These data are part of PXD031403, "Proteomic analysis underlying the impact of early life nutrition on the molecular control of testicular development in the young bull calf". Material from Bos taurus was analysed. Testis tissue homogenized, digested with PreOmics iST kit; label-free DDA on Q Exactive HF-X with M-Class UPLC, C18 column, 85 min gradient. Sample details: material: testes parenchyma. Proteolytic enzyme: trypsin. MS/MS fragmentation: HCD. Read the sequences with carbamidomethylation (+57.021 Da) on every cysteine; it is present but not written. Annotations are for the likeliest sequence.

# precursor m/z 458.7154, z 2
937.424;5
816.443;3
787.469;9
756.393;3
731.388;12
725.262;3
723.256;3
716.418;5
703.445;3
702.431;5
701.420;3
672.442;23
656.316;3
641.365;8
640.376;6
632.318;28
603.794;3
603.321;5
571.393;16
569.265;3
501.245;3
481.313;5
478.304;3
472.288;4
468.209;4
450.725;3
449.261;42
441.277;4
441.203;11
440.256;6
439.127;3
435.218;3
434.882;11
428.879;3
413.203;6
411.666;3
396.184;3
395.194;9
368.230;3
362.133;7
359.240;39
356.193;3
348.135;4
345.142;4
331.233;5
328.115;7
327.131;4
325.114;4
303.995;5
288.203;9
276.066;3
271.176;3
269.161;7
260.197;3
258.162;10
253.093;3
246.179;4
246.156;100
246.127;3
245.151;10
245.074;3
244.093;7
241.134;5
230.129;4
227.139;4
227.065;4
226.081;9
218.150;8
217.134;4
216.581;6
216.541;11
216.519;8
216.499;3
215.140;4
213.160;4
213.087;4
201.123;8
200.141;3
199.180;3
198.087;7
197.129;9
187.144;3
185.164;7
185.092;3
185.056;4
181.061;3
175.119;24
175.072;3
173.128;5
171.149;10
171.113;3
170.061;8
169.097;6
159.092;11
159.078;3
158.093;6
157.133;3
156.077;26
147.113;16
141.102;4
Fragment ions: y1 = 147.113 | y2 = 218.150 | y3 = 331.233 | y4 = 478.304 | y5 = 641.365 | y6 = 756.393 | b2 = 276.066 | b3 = 439.127 | y2-H2O = 200.141 | y2-NH3 = 201.123
Rank 1: CDYFLAK [90%]
Mass error: +0.2 ppm
Explained intensity: 7%
Cleavages seen: 6 of 6
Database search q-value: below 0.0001
Protein match: E3 ubiquitin-protein ligase TRIM32 (TRIM32, F6RLZ6)
Position in protein: 282-288
Stretches of unproven order: none